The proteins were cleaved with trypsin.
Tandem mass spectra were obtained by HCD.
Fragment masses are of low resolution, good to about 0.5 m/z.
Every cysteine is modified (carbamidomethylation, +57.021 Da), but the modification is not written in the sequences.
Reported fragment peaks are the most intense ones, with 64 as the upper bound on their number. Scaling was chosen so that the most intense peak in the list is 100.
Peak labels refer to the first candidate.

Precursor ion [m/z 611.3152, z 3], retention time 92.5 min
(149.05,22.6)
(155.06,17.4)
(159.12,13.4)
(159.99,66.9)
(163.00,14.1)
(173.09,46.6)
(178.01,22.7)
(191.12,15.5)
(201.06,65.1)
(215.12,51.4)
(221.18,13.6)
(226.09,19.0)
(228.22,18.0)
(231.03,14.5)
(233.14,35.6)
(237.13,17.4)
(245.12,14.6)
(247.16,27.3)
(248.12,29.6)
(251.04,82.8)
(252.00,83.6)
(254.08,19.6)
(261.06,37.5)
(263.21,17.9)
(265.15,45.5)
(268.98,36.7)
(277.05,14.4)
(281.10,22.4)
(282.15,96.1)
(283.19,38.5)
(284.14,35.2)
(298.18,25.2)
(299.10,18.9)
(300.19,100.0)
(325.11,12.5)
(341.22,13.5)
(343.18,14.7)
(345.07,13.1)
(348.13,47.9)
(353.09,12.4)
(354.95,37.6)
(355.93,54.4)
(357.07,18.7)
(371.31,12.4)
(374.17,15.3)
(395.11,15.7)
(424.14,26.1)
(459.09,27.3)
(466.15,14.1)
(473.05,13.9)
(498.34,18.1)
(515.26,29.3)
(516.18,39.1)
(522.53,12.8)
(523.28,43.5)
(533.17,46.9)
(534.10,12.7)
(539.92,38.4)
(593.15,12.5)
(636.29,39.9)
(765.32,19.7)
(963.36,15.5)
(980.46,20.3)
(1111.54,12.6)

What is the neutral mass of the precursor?
The value is 1830.924 Da, the product of (m/z − 1.00728) and 3.

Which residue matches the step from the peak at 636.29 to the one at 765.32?
The residue mass of glutamate (E) is 129.04, which matches the gap of 129.03.

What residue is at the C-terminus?
K, lysine.

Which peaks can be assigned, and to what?
248.12 [y2 +TK] | 395.11 [y3 +F] | 466.15 [y4 +A] | 523.28 [y5 +G] | 636.29 [y6 +L] | 765.32 [y7 +E] | 980.46 [y9 +NT] | 1111.54 [y10 +M] | 201.06 [b2 +AE] | 348.13 [b3 +F] | 173.09 [a2]

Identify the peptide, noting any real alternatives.
AEFLIFMNTELGAFTK
Conf.: high

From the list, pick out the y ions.
y2, y3, y4, y5, y6, y7, y9 and y10.

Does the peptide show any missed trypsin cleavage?
It has none.

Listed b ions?
b2 and b3.

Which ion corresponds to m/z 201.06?
The ion observed at m/z 201.06 is b2. It represents the first 2 residues (AE), charge 1+.